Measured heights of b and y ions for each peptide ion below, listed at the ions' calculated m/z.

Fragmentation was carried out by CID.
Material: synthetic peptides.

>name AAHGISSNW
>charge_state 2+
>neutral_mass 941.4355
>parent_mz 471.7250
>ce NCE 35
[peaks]
(738.353 1000) [b8]
(663.310 40) [y6]
(624.310 120) [b7]
(606.288 70) [y5]
(537.278 120) [b6]
(493.204 190) [y4]
(450.246 580) [b5]
(436.206 30) [y8^2]
(406.172 70) [y3]
(369.680 60) [b8^2]
(337.162 20) [b4]
(319.140 130) [y2]
(280.140 30) [b3]
(205.097 450) [y1]

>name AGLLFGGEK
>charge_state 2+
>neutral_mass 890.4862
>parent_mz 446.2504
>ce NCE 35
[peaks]
(820.456 60) [y8]
(763.435 120) [y7]
(745.388 50) [b8]
(650.351 670) [y6]
(559.324 20) [b6]
(537.267 1000) [y5]
(502.302 150) [b5]
(410.732 30) [y8^2]
(390.198 250) [y4]
(382.221 340) [y7^2]
(355.234 330) [b4]
(333.177 30) [y3]
(242.150 330) [b3]
(147.113 10) [y1]

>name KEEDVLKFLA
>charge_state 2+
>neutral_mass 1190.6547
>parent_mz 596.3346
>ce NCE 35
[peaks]
(1063.567 100) [y9]
(989.530 110) [b8]
(934.524 60) [y8]
(842.462 280) [b7]
(805.482 50) [y7]
(714.367 330) [b6]
(690.455 80) [y6]
(601.283 80) [b5]
(591.386 10) [y5]
(551.811 1000) [b9^2]
(502.214 170) [b4]
(495.269 150) [b8^2]
(478.302 190) [y4]
(387.187 20) [b3]
(350.207 40) [y3]
(345.731 10) [y6^2]
(258.145 50) [b2]
(203.139 60) [y2]

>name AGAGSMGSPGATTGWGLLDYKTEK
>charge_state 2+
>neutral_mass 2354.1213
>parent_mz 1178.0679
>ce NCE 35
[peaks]
(1978.933 50) [b21]
(1880.939 140) [y18]
(1850.838 50) [b20]
(1823.917 120) [y17]
(1736.885 1000) [y16]
(1687.774 270) [b19]
(1639.833 90) [y15]
(1582.811 80) [y14]
(1572.748 140) [b18]
(1511.774 320) [y13]
(1459.663 80) [b17]
(1410.726 290) [y12]
(1346.579 50) [b16]
(1309.679 280) [y11]
(1289.558 110) [b15]
(1252.657 170) [y10]
(1142.549 170) [y23^2]
(1114.039 460) [y22^2]
(1105.015 170) [b23^2]
(1103.479 150) [b14]
(1078.520 250) [y21^2]
(1066.578 460) [y9]
(1050.009 120) [y20^2]
(1046.457 140) [b13]
(1040.494 110) [b22^2]
(1009.556 120) [y8]
(1006.493 230) [y19^2]
(989.970 90) [b21^2]
(945.409 90) [b12]
(940.973 230) [y18^2]
(912.462 100) [y17^2]
(896.472 210) [y7]
(868.946 120) [y16^2]
(844.362 110) [b11]
(820.420 40) [y15^2]
(791.909 40) [y14^2]
(783.388 200) [y6]
(773.325 60) [b10]
(756.391 30) [y13^2]
(716.303 50) [b9]
(705.867 20) [y12^2]
(668.361 470) [y5]
(619.250 60) [b8]
(532.218 20) [b7]
(505.298 60) [y4]
(475.197 10) [b6]
(377.203 70) [y3]

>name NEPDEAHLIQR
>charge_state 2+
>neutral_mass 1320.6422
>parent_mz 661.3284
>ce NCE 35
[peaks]
(1078.564 140) [y9]
(1019.479 20) [b9]
(981.511 20) [y8]
(906.395 30) [b8]
(866.484 30) [y7]
(793.311 20) [b7]
(737.442 40) [y6]
(666.405 30) [y5]
(585.215 20) [b5]
(539.786 1000) [y9^2]
(529.346 50) [y4]
(510.243 10) [b9^2]
(453.701 30) [b8^2]
(433.746 10) [y7^2]
(416.262 60) [y3]
(303.178 30) [y2]
(244.093 30) [b2]

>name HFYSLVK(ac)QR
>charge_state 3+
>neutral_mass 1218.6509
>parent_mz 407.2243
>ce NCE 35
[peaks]
(747.382 100) [b6]
(685.436 20) [y5]
(648.314 730) [b5]
(572.352 320) [y4]
(535.230 180) [b4]
(523.277 30) [b8^2]
(473.283 1000) [y3]
(459.248 400) [b7^2]
(386.737 10) [y6^2]
(374.195 660) [b6^2]
(343.221 70) [y5^2]
(324.661 100) [b5^2]
(303.178 330) [y2]
(286.679 480) [y4^2]
(285.135 10) [b2]
(268.119 50) [b4^2]
(237.145 200) [y3^2]
(224.603 10) [b3^2]
(175.119 50) [y1]

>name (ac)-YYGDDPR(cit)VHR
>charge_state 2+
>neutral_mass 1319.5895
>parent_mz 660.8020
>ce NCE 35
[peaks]
(1146.485 90) [b9]
(1115.523 50) [y9]
(1009.426 50) [b8]
(952.460 230) [y8]
(910.358 70) [b7]
(895.438 100) [y7]
(780.411 230) [y6]
(753.273 30) [b6]
(665.384 130) [y5]
(573.746 20) [b9^2]
(568.331 30) [y4]
(558.265 1000) [y9^2]
(541.193 30) [b4]
(476.733 210) [y8^2]
(455.682 60) [b7^2]
(448.223 40) [y7^2]
(426.166 90) [b3]
(411.246 300) [y3]
(390.709 160) [y6^2]
(369.145 230) [b2]
(333.196 210) [y5^2]
(312.178 390) [y2]

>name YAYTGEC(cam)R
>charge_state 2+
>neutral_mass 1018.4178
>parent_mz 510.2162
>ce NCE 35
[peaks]
(856.362 100) [y7]
(785.325 1000) [y6]
(685.283 30) [b6]
(622.261 820) [y5]
(556.240 30) [b5]
(521.214 650) [y4]
(499.219 150) [b4]
(464.192 90) [y3]
(428.685 10) [y7^2]
(398.171 230) [b3]
(393.166 450) [y6^2]
(335.150 120) [y2]
(235.108 510) [b2]
(175.119 10) [y1]

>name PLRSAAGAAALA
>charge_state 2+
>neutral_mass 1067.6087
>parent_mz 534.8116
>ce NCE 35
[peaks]
(866.484 430) [b10]
(795.447 100) [b9]
(724.410 60) [b8]
(653.373 20) [b7]
(596.352 50) [b6]
(525.314 140) [b5]
(490.288 930) [b11^2]
(486.285 10) [y11^2]
(473.272 30) [y6]
(433.746 1000) [b10^2]
(429.743 20) [y10^2]
(416.250 10) [y5]
(398.227 220) [b9^2]
(367.245 40) [b3]
(362.709 20) [b8^2]
(345.213 10) [y4]
(274.176 10) [y3]
(203.139 50) [y2]